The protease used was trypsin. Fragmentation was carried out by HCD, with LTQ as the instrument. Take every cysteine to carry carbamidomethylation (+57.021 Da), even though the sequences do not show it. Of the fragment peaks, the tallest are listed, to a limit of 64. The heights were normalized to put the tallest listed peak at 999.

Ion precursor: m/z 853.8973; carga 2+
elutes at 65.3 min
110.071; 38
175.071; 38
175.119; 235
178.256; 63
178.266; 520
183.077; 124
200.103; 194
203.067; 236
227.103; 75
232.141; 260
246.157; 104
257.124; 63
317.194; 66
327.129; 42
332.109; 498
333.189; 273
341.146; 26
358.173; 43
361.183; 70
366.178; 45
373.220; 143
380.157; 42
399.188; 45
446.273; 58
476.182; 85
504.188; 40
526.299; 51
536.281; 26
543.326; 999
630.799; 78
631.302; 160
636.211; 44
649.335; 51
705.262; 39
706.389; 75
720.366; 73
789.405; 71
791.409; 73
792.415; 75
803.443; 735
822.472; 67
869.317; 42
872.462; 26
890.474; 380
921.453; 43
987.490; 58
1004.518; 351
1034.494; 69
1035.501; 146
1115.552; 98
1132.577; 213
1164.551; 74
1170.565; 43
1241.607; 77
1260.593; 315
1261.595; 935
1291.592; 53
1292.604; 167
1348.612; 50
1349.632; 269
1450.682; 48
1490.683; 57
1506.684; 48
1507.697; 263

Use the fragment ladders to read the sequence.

A neutral mass of 1705.780 Da follows from the precursor at m/z 853.8973 with charge 2+.

y ladder, starting at 19.018 for water plus a proton, read from the C-terminus:
y1 175.119: +156.101 = R
y2 232.141: +57.022 = G
y3 333.189: +101.048 = T
y4 446.273: +113.084 = L/I
y5 543.326: +97.053 = P
y6 706.389: +163.063 = Y
y7 803.443: +97.054 = P
y8 890.474: +87.031 = S
y9 1004.518: +114.044 = N
y10 1132.577: +128.059 = Q
y11 1292.604: +160.027 = C(+57.02)
y12 1349.632: +57.028 = G
y13 1450.682: +101.050 = T
y14 1507.697: +57.015 = G
Difference between MH+ and the last y ion: 199.09 = tentatively A + Q, order unknown

b ions: N-terminus first, starting mass one proton (1.007):
b2 200.103: +199.096 = tentatively A + Q, order unknown
b3 257.124: +57.021 = G
b4 358.173: +101.049 = T

Reading, N- to C-terminus: <gap 199.096>GTGCQNSPYPLTGR (unresolved stretches are given as masses). Read L as L or I.

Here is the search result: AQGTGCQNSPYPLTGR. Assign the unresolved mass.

Gap 199.096 -> AQ (199.096)
Peptide mass: 1705.784 Da (calculated).

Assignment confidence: 0.99
Peaks accounted for: 543.326 is y5, 803.443 is y7, 890.474 is y8, 1004.518 is y9, 333.189 is y3, 1349.632 is y12, 1507.697 is y14, 232.141 is y2, 175.119 is y1, 1132.577 is y10, 200.103 is b2, 1292.604 is y11, 183.077 is b2-NH3, 1115.552 is y10-NH3, 706.389 is y6, 257.124 is b3, 446.273 is y4, 987.490 is y9-NH3, 1490.683 is y14-NH3, 526.299 is y5-NH3, 1450.682 is y13, 358.173 is b4, 341.146 is b4-NH3, 872.462 is y8-H2O